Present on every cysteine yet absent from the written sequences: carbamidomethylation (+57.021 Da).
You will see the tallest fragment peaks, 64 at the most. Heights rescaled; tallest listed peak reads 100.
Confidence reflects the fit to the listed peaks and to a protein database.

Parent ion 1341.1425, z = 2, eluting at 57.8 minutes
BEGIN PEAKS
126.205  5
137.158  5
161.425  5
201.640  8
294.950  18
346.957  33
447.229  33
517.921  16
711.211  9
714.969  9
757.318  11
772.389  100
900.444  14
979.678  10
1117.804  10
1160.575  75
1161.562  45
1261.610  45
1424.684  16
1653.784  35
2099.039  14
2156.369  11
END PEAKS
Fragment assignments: 447.229: y4 | 772.389: y7 | 900.444: y8 | 1160.575: y10 | 1161.562: y20-H2O^2+ | 1261.610: y11 | 1424.684: y12 | 1653.784: y14
What it could be:
#1 N[Deamidated]LLENSGWITQYTPYQPEVSQGR | 45%
#2 NLLEN[Deamidated]SGWITQYTPYQPEVSQGR | 40%
#3 another sequence or form | 15%
Protein's organism: Homo sapiens

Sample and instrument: In terms of species, the sample is from Homo sapiens. The digesting enzyme was trypsin. Ions fragmented via HCD.